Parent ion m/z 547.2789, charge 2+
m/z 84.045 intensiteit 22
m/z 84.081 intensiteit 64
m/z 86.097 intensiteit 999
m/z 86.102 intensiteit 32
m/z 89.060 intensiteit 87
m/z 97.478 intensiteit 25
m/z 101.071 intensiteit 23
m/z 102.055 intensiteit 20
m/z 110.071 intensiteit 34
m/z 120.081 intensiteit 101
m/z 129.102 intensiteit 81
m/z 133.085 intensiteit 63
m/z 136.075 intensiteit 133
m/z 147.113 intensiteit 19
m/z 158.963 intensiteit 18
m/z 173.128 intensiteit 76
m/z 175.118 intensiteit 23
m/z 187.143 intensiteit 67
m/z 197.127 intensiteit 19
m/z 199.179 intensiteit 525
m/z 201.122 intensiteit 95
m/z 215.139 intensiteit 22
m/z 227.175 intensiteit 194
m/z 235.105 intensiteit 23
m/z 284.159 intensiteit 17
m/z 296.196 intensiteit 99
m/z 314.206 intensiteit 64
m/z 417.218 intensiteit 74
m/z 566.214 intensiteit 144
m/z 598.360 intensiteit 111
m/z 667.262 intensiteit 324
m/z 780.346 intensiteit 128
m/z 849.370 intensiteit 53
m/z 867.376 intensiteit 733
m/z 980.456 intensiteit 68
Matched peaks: [(175.118, "y1"), (417.218, "y4"), (566.214, "y5"), (667.262, "y6"), (780.346, "y7"), (867.376, "y8"), (980.456, "y9"), (227.175, "b2"), (314.206, "b3"), (849.370, "y8-H2O"), (296.196, "b3-H2O"), (199.179, "a2"), (173.128, "LS-CO internal"), (187.143, "LT-CO internal"), (197.127, "LT-H2O internal"), (201.122, "LS internal"), (215.139, "LT internal"), (84.045, "imm Q-NH3"), (86.097, "imm L/I"), (101.071, "imm Q")]
First choice: ILSLTC[Methylthio]GQGR
Chance of being right: 0.99
Molecular formula: C44H80N14O14S2
Monoisotopic mass: 1092.5420 Da
Mass error: +1.2 ppm
Intensity explained: 82%
Cleavages seen: 7 of 9
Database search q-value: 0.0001
Source protein: Transcription elongation factor SPT6 (SPT6, P23615)
Measured neutral mass: 1092.543 Da

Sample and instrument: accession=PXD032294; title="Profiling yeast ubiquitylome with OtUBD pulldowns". Taxon: Saccharomyces cerevisiae. Sample conditions: material: whole cell lysate, affinity pulldown eluate; medium: YPD; time: mid-exponential phase. Cleaved with trypsin. What were the spectra measured on? Q Exactive.